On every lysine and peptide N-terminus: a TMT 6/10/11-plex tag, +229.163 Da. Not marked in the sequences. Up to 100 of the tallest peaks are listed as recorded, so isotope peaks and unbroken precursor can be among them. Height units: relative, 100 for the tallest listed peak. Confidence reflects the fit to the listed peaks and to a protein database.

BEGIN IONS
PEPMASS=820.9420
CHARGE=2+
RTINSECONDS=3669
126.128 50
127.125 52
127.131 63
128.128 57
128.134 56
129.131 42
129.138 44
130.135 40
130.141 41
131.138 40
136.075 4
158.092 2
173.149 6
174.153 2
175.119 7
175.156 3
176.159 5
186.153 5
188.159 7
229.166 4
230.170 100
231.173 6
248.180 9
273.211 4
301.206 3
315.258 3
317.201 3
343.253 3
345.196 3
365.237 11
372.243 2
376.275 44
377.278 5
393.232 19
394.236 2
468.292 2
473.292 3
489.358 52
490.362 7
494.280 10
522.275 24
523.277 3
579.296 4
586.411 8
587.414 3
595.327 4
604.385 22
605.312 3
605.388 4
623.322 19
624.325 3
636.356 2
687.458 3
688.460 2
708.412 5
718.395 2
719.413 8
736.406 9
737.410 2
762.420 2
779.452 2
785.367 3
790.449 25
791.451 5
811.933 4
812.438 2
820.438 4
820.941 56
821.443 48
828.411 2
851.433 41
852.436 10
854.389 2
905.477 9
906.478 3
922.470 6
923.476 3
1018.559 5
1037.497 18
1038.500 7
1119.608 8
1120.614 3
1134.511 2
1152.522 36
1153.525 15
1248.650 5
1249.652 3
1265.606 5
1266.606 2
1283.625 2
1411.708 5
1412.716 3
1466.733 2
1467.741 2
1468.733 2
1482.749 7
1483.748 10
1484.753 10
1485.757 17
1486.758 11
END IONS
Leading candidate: YETLDADDIK - 99%
Precursor error: -1.0 ppm | Cleavages seen: 9 of 9 | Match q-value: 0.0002 | Source protein: ATP-dependent zinc metalloprotease YME1L (YME1L, F3YDF1) | Position in protein: 723-732 | Taxon: Drosophila melanogaster | Neutral mass: 1639.869 Da
Annotation: 126.128 (reporter ion); 127.125 (reporter ion); 127.131 (reporter ion); 128.128 (reporter ion); 128.134 (reporter ion); 129.131 (reporter ion); 129.138 (reporter ion); 130.135 (reporter ion); 130.141 (reporter ion); 131.138 (reporter ion); 136.075 (immonium Y); 230.170 (cleaved tag); 231.173 (cleaved tag isotope); 365.237 (a1); 376.275 (y1); 377.278 (y1 isotope); 393.232 (b1); 394.236 (b1 isotope); 489.358 (y2); 490.362 (y2 isotope); 494.280 (a2); 522.275 (b2); 523.277 (b2 isotope); 595.327 (a3); 604.385 (y3); 605.312 (b3-H2O); 605.388 (y3 isotope); 623.322 (b3); 624.325 (b3 isotope); 708.412 (a4); 718.395 (b4-H2O); 719.413 (y4); 736.406 (b4); 737.410 (b4 isotope); 790.449 (y5); 791.451 (y5 isotope); 811.933 (parent-H2O(2+)); 812.438 (parent-H2O(2+) isotope); 820.941 (parent(2+)); 821.443 (parent(2+) isotope); 851.433 (b5); 852.436 (b5 isotope); 905.477 (y6); 906.478 (y6 isotope); 922.470 (b6); 923.476 (b6 isotope); 1018.559 (y7); 1037.497 (b7); 1038.500 (b7 isotope); 1119.608 (y8); 1120.614 (y8 isotope); 1134.511 (b8-H2O); 1152.522 (b8); 1153.525 (b8 isotope); 1248.650 (y9); 1249.652 (y9 isotope); 1265.606 (b9); 1266.606 (b9 isotope)

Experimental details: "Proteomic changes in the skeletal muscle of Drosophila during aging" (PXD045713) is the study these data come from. In terms of species, the sample is from Drosophila melanogaster. Sample conditions: run type: fraction series; strain: w1118; material: thorax (skeletal muscle), male; mixed conditions: age 1 week and 8 weeks; fraction: 1. The digest was prepared with trypsin. Mass spectrometer: Orbitrap Fusion. Fragmentation method: HCD.